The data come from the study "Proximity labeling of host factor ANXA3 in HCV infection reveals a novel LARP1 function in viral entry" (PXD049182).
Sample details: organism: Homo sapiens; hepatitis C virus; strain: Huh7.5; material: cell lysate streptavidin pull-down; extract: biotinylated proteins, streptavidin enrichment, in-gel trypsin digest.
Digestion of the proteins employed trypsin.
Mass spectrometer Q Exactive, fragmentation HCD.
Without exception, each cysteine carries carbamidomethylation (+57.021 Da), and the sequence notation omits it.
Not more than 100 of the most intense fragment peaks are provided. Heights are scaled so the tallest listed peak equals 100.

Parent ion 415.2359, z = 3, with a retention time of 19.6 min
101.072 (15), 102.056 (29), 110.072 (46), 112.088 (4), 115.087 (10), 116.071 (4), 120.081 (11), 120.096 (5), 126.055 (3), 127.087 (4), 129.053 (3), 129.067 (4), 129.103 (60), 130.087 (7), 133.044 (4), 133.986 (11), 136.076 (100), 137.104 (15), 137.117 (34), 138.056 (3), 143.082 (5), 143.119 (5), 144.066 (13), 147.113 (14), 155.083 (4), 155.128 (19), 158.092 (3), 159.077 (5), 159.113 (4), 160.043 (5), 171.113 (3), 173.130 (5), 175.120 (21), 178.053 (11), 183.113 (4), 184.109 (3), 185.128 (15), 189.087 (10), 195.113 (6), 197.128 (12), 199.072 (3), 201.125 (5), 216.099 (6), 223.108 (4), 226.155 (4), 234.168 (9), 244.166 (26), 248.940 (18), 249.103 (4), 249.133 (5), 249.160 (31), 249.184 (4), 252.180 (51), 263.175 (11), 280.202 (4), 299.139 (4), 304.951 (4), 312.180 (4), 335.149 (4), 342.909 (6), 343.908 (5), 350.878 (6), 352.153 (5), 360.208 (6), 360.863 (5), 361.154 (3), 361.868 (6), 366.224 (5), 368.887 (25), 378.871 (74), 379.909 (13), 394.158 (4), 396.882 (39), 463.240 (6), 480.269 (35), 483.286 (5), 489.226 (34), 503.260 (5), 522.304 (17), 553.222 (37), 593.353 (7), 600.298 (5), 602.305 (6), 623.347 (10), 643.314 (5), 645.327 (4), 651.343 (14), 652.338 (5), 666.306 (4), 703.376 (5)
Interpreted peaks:
101.072  immonium Q
102.056  immonium E
137.117  y1-H2O
155.128  y1
234.168  y2-H2O
252.180  y2
263.175  b2-NH3
280.202  b2
366.224  y3
463.240  y4-NH3
480.269  y4
522.304  b4
593.353  y5
651.343  b5
Sequence: IR[Label:13C(6)15N(4)]QNEINNPK[Label:13C(6)15N(2)] [0.90]
Modified residues: a heavy SILAC label on R2 and a heavy SILAC label on K10 | Elemental formula: C39[13C]12H88N12[15N]6O17 | Precursor mass error: +4.8 ppm | From protein: Splicing factor 3A subunit 1 (SF3A1, Q15459) | Observed mass: 1242.686 Da